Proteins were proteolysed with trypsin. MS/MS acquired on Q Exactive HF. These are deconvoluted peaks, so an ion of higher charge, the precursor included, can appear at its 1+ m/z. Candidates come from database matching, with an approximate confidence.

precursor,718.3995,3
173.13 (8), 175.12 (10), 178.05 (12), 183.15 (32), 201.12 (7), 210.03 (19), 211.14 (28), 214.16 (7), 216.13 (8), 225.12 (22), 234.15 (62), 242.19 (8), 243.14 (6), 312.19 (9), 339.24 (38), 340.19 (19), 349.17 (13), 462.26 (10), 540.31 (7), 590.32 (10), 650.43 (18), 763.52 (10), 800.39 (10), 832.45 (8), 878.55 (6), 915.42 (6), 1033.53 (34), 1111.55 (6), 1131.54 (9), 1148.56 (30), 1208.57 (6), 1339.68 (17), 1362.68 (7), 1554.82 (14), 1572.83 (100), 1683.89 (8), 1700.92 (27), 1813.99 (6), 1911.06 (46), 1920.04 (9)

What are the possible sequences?
[+42.0106]-SLPLKPLTIDSNNKQLDSK, very strong

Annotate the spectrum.
183.15 (internal-LP-CO) | 211.14 (internal-LP) | 216.13 (y2-H2O) | 225.12 (b2-H2O) | 234.15 (y2) | 242.19 (internal-LK) | 243.14 (b2) | 312.19 (a3) | 339.24 (internal-PLK) | 340.19 (b3) | 349.17 (y3) | 462.26 (y4) | 590.32 (y5) | 650.43 (internal-PLKPLT) | 832.45 (y7) | 1033.53 (y9) | 1131.54 (y10-NH3) | 1148.56 (y10) | 1362.68 (y12) | 1554.82 (y14-H2O) | 1572.83 (y14) | 1683.89 (y15-NH3) | 1700.92 (y15) | 1813.99 (y16) | 1911.06 (y17) | 1920.04 (b17)

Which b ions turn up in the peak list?
b2, b3 and b17.

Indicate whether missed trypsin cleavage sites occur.
1 missed, following K14.